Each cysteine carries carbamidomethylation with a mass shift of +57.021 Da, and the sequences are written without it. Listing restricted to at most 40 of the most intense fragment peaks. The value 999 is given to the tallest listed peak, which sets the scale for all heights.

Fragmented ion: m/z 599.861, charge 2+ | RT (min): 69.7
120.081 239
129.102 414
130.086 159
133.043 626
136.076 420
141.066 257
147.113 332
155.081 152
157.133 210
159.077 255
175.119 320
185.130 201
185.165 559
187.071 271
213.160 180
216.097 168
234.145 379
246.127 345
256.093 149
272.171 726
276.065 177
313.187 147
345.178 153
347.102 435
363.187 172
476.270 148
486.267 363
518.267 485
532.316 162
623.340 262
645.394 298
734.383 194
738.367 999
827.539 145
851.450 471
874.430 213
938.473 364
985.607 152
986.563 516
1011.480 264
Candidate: VINNLLSNAIK [fairly high, 90%]
Modifications: none | Elemental formula: C53H95N15O16 | Monoisotopic mass: 1197.7081 Da | Bond coverage: 3 of 10 | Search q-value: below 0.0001 | Residues whose order the peaks leave open: V1-I2, N3-L5, L6-I10
Peak identities: [(147.113, "y1+"), (645.394, "y6+"), (986.563, "y9+"), (213.160, "b2+"), (129.102, "y1-H2O+"), (130.086, "y1-NH3+"), (185.165, "a2+")]
Probably co-isolated: ADCIDFLESK [z=2] - b2+ 187.071, y2+ 234.145, b3+ 347.102, y3+ 363.187, y4+ 476.270, y5+ 623.340, y6+ 738.367, y7+ 851.450, y8+ 1011.480

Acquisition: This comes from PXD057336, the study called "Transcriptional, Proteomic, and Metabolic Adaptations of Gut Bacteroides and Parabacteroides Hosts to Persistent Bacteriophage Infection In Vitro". Digestion was done with trypsin. Tandem mass spectra were obtained on Orbitrap Exploris 480 by means of HCD fragmentation.